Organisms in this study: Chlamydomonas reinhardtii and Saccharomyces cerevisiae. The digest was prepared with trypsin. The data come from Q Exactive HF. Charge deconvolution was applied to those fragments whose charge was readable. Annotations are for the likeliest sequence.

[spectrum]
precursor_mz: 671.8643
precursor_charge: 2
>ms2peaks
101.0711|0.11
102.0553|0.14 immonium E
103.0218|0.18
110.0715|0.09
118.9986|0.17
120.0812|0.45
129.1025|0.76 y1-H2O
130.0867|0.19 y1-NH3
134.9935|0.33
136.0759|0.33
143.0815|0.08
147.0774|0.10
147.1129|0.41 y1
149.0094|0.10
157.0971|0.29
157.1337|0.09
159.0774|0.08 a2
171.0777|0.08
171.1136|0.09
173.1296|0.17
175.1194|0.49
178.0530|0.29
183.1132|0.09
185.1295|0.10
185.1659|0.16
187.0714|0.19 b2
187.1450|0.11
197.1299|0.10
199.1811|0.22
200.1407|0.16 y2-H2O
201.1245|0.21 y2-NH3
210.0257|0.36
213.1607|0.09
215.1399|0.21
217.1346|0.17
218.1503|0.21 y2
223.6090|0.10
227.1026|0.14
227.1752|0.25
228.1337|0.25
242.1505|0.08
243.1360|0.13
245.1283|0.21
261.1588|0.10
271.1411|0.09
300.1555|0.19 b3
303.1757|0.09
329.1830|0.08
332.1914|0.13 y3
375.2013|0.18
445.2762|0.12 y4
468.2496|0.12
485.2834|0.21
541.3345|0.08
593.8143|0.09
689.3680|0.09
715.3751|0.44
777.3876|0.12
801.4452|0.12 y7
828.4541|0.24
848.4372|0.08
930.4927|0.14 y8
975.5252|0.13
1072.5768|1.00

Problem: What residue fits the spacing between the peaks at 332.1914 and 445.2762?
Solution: Observed difference: 113.0848. Matching residue: leucine or isoleucine (L/I). Residue mass: 113.0841.

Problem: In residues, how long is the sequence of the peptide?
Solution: Length: 12 residues.

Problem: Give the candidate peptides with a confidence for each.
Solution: DAIIELENINAK [99%]

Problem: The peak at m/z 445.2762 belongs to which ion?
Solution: That's y4 at m/z 445.2762, in other words the last 4 residues (INAK), charge 1+.